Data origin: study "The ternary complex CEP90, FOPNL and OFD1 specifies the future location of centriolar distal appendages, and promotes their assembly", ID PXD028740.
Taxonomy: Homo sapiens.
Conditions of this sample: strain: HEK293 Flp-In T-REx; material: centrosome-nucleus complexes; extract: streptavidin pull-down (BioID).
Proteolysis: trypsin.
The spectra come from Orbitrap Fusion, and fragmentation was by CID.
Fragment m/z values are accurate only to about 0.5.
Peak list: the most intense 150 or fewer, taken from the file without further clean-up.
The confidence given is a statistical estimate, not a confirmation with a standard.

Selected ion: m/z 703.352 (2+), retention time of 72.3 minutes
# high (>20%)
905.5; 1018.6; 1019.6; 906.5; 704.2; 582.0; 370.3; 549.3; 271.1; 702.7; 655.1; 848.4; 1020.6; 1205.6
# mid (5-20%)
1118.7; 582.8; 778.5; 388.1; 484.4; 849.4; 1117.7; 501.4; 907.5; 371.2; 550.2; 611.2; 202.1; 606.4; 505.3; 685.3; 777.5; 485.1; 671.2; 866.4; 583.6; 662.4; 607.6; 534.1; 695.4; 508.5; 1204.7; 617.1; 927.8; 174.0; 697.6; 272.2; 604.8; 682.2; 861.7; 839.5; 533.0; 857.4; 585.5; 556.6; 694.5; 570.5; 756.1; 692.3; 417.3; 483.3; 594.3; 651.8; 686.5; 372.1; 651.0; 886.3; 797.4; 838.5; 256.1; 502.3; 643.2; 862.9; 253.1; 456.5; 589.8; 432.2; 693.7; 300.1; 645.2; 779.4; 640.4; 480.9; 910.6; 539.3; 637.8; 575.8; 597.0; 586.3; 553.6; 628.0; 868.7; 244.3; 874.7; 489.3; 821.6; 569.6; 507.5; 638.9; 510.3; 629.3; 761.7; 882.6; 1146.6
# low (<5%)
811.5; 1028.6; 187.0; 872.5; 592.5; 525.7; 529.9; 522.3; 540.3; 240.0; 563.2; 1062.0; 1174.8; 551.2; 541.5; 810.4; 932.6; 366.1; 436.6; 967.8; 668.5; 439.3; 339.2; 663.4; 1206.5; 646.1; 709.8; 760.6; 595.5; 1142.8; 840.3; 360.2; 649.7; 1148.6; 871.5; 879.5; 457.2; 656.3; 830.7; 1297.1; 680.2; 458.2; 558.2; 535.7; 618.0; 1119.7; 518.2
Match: NSSVLGADLPSSMK
Reliability: firm
Alternative assignments: none
Modifications: none
Monoisotopic mass: 1404.6919 Da
Matched intensity: 30%
Bond coverage: 8 of 13
Taxon: Homo sapiens
Neutral mass: 1404.689 Da
Residues the ladder does not order: N1-S2, P10-K14
Annotated peaks: 905.5 y9, 1018.6 y10, 370.3 b4-H2O, 549.3 y5, 271.1 b3-H2O, 848.4 y8, 388.1 b4, 484.4 b5-NH3, 1117.7 y11, 501.4 b5, 550.2 y5 iso1, 202.1 b2, 777.5 y7, 662.4 y6, 1204.7 y12, 839.5 b9-H2O, 857.4 b9, 694.5 precursor-H2O²⁺, 483.3 b5-H2O, 502.3 b5 iso1, 629.3 b7, 663.4 y6 iso1, 840.3 b9-H2O iso1, 360.2 a4